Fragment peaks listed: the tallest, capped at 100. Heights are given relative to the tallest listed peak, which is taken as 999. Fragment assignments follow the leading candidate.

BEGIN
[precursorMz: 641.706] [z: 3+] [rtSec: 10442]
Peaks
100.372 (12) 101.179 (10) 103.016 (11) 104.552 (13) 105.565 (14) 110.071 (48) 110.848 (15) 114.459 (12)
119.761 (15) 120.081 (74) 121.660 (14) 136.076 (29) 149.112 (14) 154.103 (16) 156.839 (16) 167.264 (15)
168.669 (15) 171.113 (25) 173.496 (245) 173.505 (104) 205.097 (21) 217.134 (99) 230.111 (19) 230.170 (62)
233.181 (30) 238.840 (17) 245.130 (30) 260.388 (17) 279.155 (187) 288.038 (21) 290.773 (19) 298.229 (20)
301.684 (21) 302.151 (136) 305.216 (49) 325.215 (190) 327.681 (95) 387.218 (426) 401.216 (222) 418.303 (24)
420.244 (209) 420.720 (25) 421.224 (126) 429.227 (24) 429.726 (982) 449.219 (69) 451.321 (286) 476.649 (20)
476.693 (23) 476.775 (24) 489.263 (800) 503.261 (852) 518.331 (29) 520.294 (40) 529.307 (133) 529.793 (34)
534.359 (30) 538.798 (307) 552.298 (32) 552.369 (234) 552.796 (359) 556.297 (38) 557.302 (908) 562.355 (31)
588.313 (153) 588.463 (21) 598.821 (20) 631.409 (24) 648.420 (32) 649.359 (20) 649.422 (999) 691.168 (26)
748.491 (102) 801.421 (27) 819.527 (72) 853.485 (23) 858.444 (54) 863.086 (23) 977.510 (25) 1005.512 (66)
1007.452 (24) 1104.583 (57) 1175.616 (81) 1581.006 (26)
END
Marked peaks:
m/z 451.321: y1
m/z 552.369: y2
m/z 649.422: y3
m/z 325.215: y3++
m/z 748.491: y4
m/z 819.527: y5
m/z 420.244: b1
m/z 557.302: b2
m/z 279.155: b2++
m/z 327.681: b3++
m/z 801.421: b4
m/z 401.216: b4++
m/z 858.444: b5
m/z 429.726: b5++
m/z 1005.512: b6
m/z 503.261: b6++
m/z 1104.583: b7
m/z 552.796: b7++
m/z 1175.616: b8
m/z 588.313: b8++
m/z 534.359: y2-H2O
m/z 631.409: y3-H2O
m/z 420.720: b5-H2O++
m/z 529.307: a2
m/z 171.113: int. VA
m/z 205.097: int. FG
m/z 217.134: int. PF-CO
m/z 245.130: int. PF
m/z 302.151: int. PFG
m/z 449.219: int. PFGF
m/z 110.071: Imm-H
m/z 120.081: Imm-F
m/z 305.216: tag ion
Hits:
1) (tmtpro)-DHPFGFVAVPTK(tmtpro) (confidence 0.99)
Molecular formula: C79[13C]14H141N17[15N]4O22
Theoretical neutral mass: 1922.0911 Da
Matched intensity: 70%
Protein: SUMO-conjugating enzyme UBC9 (Ube2i, P63280)
Location: 19-30
Observed mass: 1922.096 Da

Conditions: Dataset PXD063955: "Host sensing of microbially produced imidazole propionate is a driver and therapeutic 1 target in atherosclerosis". Species: Mus musculus. Proteolytic enzyme: trypsin. Instrument: Orbitrap Fusion, HCD.